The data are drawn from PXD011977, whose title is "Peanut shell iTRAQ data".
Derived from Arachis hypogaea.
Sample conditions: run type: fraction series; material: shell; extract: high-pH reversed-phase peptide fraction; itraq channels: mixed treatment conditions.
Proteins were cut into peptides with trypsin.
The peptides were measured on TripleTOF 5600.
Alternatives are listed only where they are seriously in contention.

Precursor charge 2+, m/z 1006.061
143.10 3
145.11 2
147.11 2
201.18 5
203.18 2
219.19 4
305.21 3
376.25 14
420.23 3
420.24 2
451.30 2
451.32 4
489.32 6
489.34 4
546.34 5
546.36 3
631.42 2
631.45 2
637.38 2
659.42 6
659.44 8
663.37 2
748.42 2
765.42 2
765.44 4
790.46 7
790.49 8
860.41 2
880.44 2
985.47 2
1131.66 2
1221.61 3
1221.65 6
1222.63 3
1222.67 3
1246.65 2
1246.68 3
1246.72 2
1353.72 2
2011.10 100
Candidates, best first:
1. [iTRAQ8plex]-AIGLMPMIDQGEK[iTRAQ8plex], probability 0.99
Modified residues: an iTRAQ 8-plex tag on the N-terminus and an iTRAQ 8-plex tag on K13
Monoisotopic mass: 2010.1103 Da
Explained intensity: 26%
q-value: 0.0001
Observed mass: 2010.107 Da
Residues the ladder does not order: P6-I8, G11-E12
Identified fragments:
143.10 3 unknown
145.11 2 unknown
147.11 2 unknown
201.18 5 unknown
203.18 2 unknown
219.19 4 unknown
305.21 3 unknown
376.25 14 b1
420.23 3 unknown
420.24 2 unknown
451.30 2 unknown
451.32 4 y1
489.32 6 unknown
489.34 4 b2
546.34 5 unknown
546.36 3 b3
631.42 2 unknown
631.45 2 a4
637.38 2 y3
659.42 6 unknown
659.44 8 b4
663.37 2 unknown
748.42 2 y4-NH3
765.42 2 unknown
765.44 4 y4
790.46 7 unknown
790.49 8 b5
860.41 2 unknown
880.44 2 unknown
985.47 2 unknown
1131.66 2 b8
1221.61 3 unknown
1221.65 6 y8
1222.63 3 unknown
1222.67 3 unknown
1246.65 2 unknown
1246.68 3 b9
1246.72 2 unknown
1353.72 2 unknown
2011.10 100 unknown